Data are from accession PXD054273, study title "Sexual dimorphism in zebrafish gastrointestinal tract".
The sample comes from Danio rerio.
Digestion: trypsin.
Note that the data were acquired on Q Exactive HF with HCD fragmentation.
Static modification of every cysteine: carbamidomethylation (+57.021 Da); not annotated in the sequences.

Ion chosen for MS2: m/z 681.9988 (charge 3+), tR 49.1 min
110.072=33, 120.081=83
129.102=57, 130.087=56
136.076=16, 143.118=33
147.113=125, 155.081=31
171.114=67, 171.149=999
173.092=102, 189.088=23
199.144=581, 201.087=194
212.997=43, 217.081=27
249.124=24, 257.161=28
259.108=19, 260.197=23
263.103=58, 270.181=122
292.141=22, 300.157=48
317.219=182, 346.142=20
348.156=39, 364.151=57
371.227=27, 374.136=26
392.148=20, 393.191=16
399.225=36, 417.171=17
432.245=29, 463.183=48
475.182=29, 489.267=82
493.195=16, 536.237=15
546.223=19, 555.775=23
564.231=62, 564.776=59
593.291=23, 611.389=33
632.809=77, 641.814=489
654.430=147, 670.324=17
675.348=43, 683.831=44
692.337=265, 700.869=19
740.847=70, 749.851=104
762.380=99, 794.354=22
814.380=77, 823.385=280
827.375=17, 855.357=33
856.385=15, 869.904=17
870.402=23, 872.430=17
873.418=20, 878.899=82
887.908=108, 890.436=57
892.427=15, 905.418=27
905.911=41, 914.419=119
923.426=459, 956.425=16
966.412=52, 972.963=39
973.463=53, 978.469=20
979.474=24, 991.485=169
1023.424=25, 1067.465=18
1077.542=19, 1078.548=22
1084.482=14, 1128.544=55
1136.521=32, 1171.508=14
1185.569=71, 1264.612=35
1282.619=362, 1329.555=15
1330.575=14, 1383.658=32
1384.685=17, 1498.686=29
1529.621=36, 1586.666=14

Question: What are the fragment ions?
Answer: H immonium at 110.072, F immonium at 120.081, y_1-18 at 129.102, y_1-17 at 130.087, int(VA-28) at 143.118, y_1 at 147.113, int(PG) at 155.081, int(VA) at 171.114, a_2 at 171.149, int(AE-28) at 173.092, int(DT-28) at 189.088, b_2 at 199.144, int(AE) at 201.087, int(DT) at 217.081, y_2 at 260.197, int(FD) at 263.103, b_3 at 270.181, int(PGH) at 292.141, int(VAE) at 300.157, y_3 at 317.219, int(FDT-18) at 346.142, int(AEF) at 348.156, int(FDT) at 364.151, a_4 at 371.227, int(EFD-18) at 374.136, int(EFD) at 392.148, int(TPGH) at 393.191, b_4 at 399.225, y_4 at 432.245, int(AEFD) at 463.183, y_5 at 489.267, int(EFDT) at 493.195, y_10-18^2 at 555.775, y_10^2 at 564.776, y_11^2 at 593.291, b_12-18^2 at 632.809, b_12^2 at 641.814, y_6 at 675.348, y_13-17^2 at 683.831, y_13^2 at 692.337, y_14-18^2 at 740.847, y_14^2 at 749.851, y_15-18^2 at 814.380, y_15^2 at 823.385, y_8-18 at 872.430, y_8-17 at 873.418, y_16-18^2 at 878.899, y_16^2 at 887.908, y_8 at 890.436, y_17-18^2 at 914.419, y_17^2 at 923.426, y_18^2 at 972.963, y_18^2 isotope at 973.463, y_9 at 991.485, y_10 at 1128.544, y_11 at 1185.569, b_12 at 1282.619, y_13 at 1383.658, y_14 at 1498.686

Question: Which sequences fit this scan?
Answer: {"VVAEFDTPGHTQSWGN[+0.9840]GIK": 0.99}

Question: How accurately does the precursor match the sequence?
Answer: Expected m/z 681.9972; deviation +2.3 ppm.

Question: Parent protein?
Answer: Beta-hexosaminidase (hexb, A0A8M2BJ34), residues 268 to 286.

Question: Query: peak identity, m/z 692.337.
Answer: m/z 692.337 corresponds to y_13^2, i.e. the last 13 residues (TPGHTQSWGNGIK), charge 2+.

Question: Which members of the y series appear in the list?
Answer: y1, y2, y3, y4, y5, y6, y8, y9, y10, y11, y13, y14, y15, y16, y17 and y18.